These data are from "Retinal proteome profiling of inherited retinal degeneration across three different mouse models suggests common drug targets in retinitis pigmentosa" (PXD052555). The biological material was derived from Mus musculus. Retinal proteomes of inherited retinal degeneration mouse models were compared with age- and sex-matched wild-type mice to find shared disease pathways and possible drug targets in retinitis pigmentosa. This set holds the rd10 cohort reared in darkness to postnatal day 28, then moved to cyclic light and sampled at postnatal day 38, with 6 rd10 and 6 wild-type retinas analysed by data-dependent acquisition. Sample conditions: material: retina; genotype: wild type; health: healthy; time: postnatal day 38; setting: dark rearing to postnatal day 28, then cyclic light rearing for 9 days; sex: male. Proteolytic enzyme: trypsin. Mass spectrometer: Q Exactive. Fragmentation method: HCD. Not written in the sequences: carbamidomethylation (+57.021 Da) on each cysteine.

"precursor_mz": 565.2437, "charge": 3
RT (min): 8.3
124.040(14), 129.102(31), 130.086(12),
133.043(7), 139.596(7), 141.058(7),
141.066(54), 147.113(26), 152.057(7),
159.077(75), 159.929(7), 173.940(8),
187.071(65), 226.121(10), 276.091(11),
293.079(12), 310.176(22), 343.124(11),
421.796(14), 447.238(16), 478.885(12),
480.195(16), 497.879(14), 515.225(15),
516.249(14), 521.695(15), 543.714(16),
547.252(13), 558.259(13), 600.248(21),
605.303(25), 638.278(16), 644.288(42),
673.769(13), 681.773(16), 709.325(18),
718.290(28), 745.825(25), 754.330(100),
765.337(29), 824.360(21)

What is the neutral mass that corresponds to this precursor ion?
The value is 1692.709 Da, the product of (m/z − 1.00728) and 3.

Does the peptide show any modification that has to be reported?
No reportable modification.

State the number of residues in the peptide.
The peptide has 14 residues.

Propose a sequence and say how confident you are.
1. GESQRCPNCGTHYK - confident

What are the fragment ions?
129.10 y1-H2O, 130.09 y1-NH3, 133.04 Imm-C(cam), 147.11 y1, 159.08 a2, 187.07 b2, 310.18 y2, 447.24 y3, 558.26 b5, 605.30 y5, 638.28 y10-NH3++, 718.29 b6, 745.83 y12-NH3++, 754.33 y12++, 765.34 y6

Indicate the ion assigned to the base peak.
The annotation at m/z 754.330 is y12++, which stands for the last 12 residues (SQRCPNCGTHYK), charge 2+.

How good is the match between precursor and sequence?
The error is -0.2 ppm relative to the theoretical m/z of 565.2438.

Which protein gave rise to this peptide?
Cytochrome c oxidase subunit 5B, mitochondrial (Cox5b, P19536), residues 107 to 120 (other genes whose proteins hold it: 1).